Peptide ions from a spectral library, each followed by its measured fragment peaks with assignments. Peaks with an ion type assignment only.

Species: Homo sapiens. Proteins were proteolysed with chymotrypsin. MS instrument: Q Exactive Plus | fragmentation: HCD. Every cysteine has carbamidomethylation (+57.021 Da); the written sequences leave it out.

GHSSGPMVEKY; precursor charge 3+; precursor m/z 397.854
102.055 : 6 (immonium E); 104.053 : 6 (immonium M); 110.071 : 10 (immonium H);
136.076 : 11 (immonium Y); 167.093 : 5 (a2); 182.081 : 5 (y1);
195.087 : 22 (b2); 201.123 : 13 (internal VE-CO); 203.121 : 5 (internal MV-CO);
229.118 : 5 (internal VE); 231.117 : 4 (internal MV); 240.134 : 50 (internal EK-H2O);
253.111 : 14 (b6-H2O++); 258.143 : 8 (internal EK); 262.116 : 29 (b6++);
269.647 : 5 (y4++); 282.119 : 3 (b3); 293.151 : 5 (y2-NH3);
310.176 : 39 (y2); 408.162 : 33 (b5-H2O); 421.208 : 16 (y3-H2O);
426.172 : 100 (b5); 439.219 : 18 (y3); 495.233 : 3 (a6);
505.210 : 4 (b6-H2O); 523.224 : 6 (b6); 538.286 : 24 (y4);
636.254 : 5 (b7-H2O); 654.267 : 14 (b7); 669.326 : 12 (y5)
Assignment confidence: secure

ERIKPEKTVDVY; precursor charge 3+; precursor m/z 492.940
136.075 : 70 (immonium Y); 173.128 : 12 (internal TV-CO); 182.081 : 100 (y1);
187.107 : 17 (internal VD-CO); 199.107 : 5 (internal PE-CO); 201.123 : 8 (internal TV);
215.102 : 6 (internal VD); 227.102 : 8 (internal PE); 281.148 : 7 (y2);
286.150 : 6 (b2); 441.263 : 14 (b7++); 527.328 : 29 (b4);
532.316 : 11 (b9-H2O++); 541.321 : 25 (b9++); 589.830 : 18 (b10-H2O++);
598.834 : 63 (b10++); 639.367 : 9 (b11-H2O++); 648.369 : 42 (b11++);
670.339 : 5 (internal PEKTVD); 753.422 : 6 (b6); 881.517 : 7 (b7)
Assignment confidence: secure

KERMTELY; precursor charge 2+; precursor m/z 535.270
102.055 : 32 (immonium E); 136.076 : 92 (immonium Y); 182.081 : 100 (y1);
295.164 : 29 (y2); 379.186 : 7 (b6-H2O++); 379.679 : 17 (b6-NH3++);
388.192 : 45 (b6++); 435.727 : 12 (b7-H2O++); 436.223 : 19 (b7-NH3++);
444.733 : 57 (b7++); 526.266 : 10 (precursor-H2O++); 526.759 : 15 (precursor-NH3++);
646.329 : 7 (b5); 747.379 : 10 (a6); 757.359 : 6 (b6-H2O);
758.347 : 28 (b6-NH3); 775.375 : 94 (b6); 812.395 : 10 (y6);
860.464 : 23 (a7); 871.429 : 11 (b7-NH3); 888.460 : 49 (b7);
941.441 : 17 (y7)
Assignment confidence: secure